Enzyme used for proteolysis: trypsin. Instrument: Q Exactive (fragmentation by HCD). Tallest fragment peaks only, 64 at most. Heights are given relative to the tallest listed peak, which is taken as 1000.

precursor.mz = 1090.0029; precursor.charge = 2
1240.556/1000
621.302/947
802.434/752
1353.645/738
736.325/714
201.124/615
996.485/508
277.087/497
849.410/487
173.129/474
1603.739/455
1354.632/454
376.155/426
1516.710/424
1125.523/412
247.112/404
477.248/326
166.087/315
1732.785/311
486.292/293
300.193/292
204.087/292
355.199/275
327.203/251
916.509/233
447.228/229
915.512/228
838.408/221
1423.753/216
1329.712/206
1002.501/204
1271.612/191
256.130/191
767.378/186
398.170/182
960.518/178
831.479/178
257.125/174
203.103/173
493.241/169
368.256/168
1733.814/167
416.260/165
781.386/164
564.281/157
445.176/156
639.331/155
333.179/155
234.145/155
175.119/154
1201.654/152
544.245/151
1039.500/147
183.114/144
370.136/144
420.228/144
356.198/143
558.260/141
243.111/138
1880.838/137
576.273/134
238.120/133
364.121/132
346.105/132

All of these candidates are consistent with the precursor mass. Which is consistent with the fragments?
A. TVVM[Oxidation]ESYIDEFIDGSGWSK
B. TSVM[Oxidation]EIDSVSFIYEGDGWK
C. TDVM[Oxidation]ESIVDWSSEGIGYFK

TVVM[Oxidation]ESYIDEFIDGSGWSK, listed as A. Ion types: b and y; matched: 18 for A, 0 for B and 0 for C.

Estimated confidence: secure
Matched peaks: 234.145 y2 | 420.228 y3 | 477.248 y4 | 564.281 y5 | 621.302 y6 | 736.325 y7 | 849.410 y8 | 996.485 y9 | 1125.523 y10 | 1240.556 y11 | 1353.645 y12 | 1516.710 y13 | 1603.739 y14 | 1732.785 y15 | 201.124 b2 | 300.193 b3 | 447.228 b4 | 576.273 b5 | 183.114 b2-H2O | 558.260 b5-H2O | 173.129 a2 | 247.112 int VM[Oxidation] | 277.087 int M[Oxidation]E | 346.105 int M[Oxidation]ES-H2O | 364.121 int M[Oxidation]ES | 376.155 int VM[Oxidation]E